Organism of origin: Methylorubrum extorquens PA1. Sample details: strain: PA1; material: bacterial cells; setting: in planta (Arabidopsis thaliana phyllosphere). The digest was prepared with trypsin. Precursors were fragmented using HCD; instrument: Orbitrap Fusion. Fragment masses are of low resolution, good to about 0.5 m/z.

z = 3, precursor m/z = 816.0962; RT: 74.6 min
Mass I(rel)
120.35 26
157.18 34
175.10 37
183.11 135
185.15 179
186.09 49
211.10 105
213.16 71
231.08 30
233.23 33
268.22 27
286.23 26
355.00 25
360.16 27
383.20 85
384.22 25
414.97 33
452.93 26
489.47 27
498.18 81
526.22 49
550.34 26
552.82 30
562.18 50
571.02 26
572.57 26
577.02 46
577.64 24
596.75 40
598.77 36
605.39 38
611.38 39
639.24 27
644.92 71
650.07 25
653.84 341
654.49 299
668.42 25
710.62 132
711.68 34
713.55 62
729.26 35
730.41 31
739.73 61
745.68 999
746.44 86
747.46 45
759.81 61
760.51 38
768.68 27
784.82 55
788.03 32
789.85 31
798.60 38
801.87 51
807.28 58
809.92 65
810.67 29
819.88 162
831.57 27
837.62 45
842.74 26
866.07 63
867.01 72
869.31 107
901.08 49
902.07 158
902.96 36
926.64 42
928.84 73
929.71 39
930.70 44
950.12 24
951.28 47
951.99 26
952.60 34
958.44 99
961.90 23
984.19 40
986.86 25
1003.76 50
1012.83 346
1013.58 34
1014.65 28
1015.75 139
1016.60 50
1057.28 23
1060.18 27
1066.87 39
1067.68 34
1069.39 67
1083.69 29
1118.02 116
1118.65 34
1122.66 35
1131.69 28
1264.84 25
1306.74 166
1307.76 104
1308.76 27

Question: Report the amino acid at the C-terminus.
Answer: Arginine [R].

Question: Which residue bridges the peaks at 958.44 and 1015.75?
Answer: The step is 57.31; glycine (G) has residue mass 57.02 and matches it.

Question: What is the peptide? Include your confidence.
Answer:
#1 VLPLGDDVAFIPGHGPTGTLGQER: confident, 99%

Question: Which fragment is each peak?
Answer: imm F 120.35, a2 185.15, b2 213.16, y4 489.47, y13 2+ 653.84, y14 2+ or b7 710.62, y7 760.51, y16 2+ 819.88, y17 2+ 869.31, y18 2+ 926.64, y9 958.44, y19 2+ 984.19, y20 2+ 1012.83, y10 1015.75, y10 isotope 1016.60, y22 2+ 1118.02, y13 1306.74, y13 isotope 1307.76

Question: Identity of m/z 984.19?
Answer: Peak at m/z 984.19, assigned y19 2+: the last 19 residues (DDVAFIPGHGPTGTLGQER), charge 2+.

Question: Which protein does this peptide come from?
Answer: MBL fold metallo-hydrolase (KEC54_14550, A0AAX3WB36), residues 183 to 206; number of other genes with the same peptide: 2.

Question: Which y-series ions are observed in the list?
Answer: y4, y7, y9, y10, y13, y16, y17, y18, y19, y20 and y22.